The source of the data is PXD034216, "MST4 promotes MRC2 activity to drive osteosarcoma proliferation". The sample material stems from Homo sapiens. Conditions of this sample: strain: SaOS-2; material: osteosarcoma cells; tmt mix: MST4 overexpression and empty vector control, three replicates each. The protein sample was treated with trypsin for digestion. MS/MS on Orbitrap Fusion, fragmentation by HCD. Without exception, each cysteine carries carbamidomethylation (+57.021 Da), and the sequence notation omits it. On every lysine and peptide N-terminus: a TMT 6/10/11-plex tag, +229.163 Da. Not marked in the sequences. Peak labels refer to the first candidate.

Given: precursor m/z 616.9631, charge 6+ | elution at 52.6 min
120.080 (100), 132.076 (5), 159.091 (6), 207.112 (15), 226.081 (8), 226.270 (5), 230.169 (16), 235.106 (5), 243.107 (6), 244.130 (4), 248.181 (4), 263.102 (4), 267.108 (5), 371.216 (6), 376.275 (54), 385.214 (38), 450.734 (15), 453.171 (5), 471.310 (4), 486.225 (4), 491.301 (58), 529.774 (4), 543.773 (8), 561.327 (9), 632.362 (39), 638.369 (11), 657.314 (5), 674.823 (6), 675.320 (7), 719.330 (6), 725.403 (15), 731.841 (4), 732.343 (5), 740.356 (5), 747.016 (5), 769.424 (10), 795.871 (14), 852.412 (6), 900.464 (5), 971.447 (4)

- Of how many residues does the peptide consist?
  28 residues long.

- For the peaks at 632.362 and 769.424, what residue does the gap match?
  Delta = 137.062; match: histidine (H) (residue mass 137.059).

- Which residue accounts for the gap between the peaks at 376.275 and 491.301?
  A residue mass of 115.027, that of aspartate (D), matches the observed gap of 115.026.

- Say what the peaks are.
  - y1, 376.275
- y2, 491.301
- y3, 638.369
- y4, 725.403
- b3, 561.327
- b4, 632.362
- b5, 769.424
- b5(2+), 385.214
- b6, 900.464
- b6(2+), 450.734
- b7(2+), 543.773
- b9(2+), 674.823
- b10(2+), 731.841
- b11(2+), 795.871
- b12(2+), 852.412
- b14(3+), 657.314
- b16(3+), 719.330
- internal-SF-28, 207.112
- internal-SF, 235.106
- internal-NQ, 243.107
- internal-SGV, 244.130
- internal-FD, 263.102
- internal-HE, 267.108
- internal-HEAD, 453.171
- immonium F, 120.080
- immonium W, 159.091
- tag ion, 230.169
- b9(2+)+i, 675.320
- b10(2+)+i, 732.343

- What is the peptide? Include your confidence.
  MTVAHMWFDNQIHEADTTENQSGVSFDK
Reliability: 0.99
Competing matches: none in contention

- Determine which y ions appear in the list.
  y1, y2, y3 and y4.

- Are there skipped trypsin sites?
  None present.

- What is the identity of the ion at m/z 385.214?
  Ion: b5(2+). m/z: 385.214. Corresponds to the first 5 residues (MTVAH), charge 2+.